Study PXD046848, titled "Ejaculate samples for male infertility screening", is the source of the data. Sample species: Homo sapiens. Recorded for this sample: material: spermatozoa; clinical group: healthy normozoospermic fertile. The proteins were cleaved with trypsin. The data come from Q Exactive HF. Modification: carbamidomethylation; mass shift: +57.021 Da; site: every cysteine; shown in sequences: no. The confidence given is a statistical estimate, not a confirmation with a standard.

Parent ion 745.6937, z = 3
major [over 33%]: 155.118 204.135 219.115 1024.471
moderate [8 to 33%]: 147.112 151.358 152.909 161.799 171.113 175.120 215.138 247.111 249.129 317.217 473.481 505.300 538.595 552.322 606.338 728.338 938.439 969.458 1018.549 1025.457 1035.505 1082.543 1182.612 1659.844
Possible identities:
- M(+15.99)VNGQEELHVISM(+15.99)ETTSIGK	0.90
Modifications: oxidation on M1 and oxidation on M13
Molecular formula: C92H155N25O35S2
Calculated monoisotopic mass: 2234.0559 Da
Error: +1.5 ppm
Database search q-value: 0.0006
Protein: Protein-glutamine gamma-glutamyltransferase 4 (TGM4, P49221)
Position in protein: 400-419
Organism: Homo sapiens
Observed mass: 2234.059 Da
Residues whose order the peaks leave open: M1-V2, N3-V10, S12-E14, T16-S17
Peak identities:
y1: 147.112
y2: 204.135
y3: 317.217
y5: 505.300
y6: 606.338
y9: 969.458
y10: 1082.543
b2: 247.111
y10-CH4SO: 1018.549
y19-H2O++: 1035.505
a2: 219.115
internal IG: 171.113